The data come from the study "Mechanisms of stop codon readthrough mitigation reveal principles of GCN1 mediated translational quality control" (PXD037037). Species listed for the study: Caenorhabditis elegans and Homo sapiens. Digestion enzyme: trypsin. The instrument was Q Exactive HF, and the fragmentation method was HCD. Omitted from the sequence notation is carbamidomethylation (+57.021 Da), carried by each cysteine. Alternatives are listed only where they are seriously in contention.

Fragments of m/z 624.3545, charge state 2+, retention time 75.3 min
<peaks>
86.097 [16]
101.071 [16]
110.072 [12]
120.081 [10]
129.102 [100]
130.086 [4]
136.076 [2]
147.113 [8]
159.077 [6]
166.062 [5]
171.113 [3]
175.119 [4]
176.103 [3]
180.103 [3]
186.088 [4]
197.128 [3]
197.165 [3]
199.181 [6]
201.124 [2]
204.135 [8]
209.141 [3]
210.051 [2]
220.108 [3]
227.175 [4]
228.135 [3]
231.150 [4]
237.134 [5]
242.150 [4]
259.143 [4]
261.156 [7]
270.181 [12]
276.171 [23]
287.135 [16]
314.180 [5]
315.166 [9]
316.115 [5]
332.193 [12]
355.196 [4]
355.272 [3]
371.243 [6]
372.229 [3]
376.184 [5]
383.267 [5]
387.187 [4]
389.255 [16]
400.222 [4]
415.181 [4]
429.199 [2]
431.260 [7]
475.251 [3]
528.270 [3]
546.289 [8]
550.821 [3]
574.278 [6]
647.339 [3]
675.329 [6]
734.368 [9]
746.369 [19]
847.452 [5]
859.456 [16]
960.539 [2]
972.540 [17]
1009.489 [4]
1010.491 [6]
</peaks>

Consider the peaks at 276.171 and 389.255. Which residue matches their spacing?
The gap is 113.084, which matches leucine or isoleucine (L/I), residue mass 113.084.

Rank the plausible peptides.
FKLIAEDVQGK
ID confidence: firm, 99%

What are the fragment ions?
86.10,Imm-L/I
101.07,Imm-Q
120.08,Imm-F
129.10,y(1)-H2O
130.09,y(1)-NH3
147.11,y(1)
204.14,y(2)
259.14,b(2)-NH3
276.17,b(2)
314.18,y(3)-H2O
315.17,y(3)-NH3
316.12,int(AED)
332.19,y(3)
355.27,int(KLI)
371.24,b(3)-H2O
372.23,b(3)-NH3
389.26,b(3)
400.22,b(7)-H2O 2+
415.18,int(AEDV)
429.20,int(IAED)
431.26,y(4)
546.29,y(5)
550.82,y(10) 2+
675.33,y(6)
746.37,y(7)
859.46,y(8)
972.54,y(9)
Probable co-eluting peptide: TGQLLSTAVDNK, 2+, precursor 623.84. Ions: b(2) 159.08, y(2) 261.16, b(3) 287.14, y(3) 376.18, y(4) 475.25, y(6) 647.34, y(7) 734.37, y(8) 847.45, y(9) 960.54